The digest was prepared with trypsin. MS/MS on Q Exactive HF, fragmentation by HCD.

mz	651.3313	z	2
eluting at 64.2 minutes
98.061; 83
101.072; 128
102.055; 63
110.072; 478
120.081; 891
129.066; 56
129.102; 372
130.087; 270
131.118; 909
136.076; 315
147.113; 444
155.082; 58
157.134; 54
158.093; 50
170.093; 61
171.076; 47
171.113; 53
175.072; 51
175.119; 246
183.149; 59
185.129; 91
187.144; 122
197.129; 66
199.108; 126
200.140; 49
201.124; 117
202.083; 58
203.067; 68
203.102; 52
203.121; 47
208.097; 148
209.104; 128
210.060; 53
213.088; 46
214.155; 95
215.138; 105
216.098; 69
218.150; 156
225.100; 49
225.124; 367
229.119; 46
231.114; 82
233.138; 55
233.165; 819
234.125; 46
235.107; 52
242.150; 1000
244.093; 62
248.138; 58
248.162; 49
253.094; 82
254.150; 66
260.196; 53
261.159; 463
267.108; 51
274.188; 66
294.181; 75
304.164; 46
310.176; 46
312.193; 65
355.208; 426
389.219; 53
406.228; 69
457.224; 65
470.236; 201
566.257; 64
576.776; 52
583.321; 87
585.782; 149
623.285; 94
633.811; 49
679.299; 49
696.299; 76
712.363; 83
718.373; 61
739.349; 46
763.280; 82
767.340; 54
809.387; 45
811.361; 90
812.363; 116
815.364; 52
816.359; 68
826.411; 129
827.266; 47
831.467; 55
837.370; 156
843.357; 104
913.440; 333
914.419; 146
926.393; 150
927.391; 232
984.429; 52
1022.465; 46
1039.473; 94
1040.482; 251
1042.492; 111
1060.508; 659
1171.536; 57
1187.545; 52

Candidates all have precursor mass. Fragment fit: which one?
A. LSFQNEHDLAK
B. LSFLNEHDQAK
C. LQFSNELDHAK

C, i.e. LQFSNELDHAK.

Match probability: 99%
Interpreted peaks:
m/z 242.150: b2
m/z 120.081: F immonium
m/z 1060.508: y9
m/z 110.072: H immonium
m/z 147.113: y1
m/z 355.208: y3
m/z 129.102: y1-H2O
m/z 225.124: b2-NH3
m/z 913.440: y8
m/z 130.087: y1-NH3
m/z 470.236: y4
m/z 218.150: y2
m/z 585.782: y10-H2O++
m/z 826.411: y7
m/z 209.104: HA internal
m/z 101.072: Q immonium
m/z 201.124: y2-NH3
m/z 1042.492: y9-H2O
m/z 214.155: a2
m/z 583.321: y5
m/z 712.363: y6
m/z 253.094: DH internal
m/z 216.098: NE-CO internal
m/z 457.224: y8++
m/z 102.055: E immonium
m/z 244.093: NE internal
m/z 202.083: SN internal
m/z 1171.536: y10-NH3
m/z 389.219: b3
m/z 235.107: FS internal
m/z 225.100: DH-CO internal
m/z 200.140: y2-H2O
m/z 229.119: LD internal
m/z 809.387: y7-NH3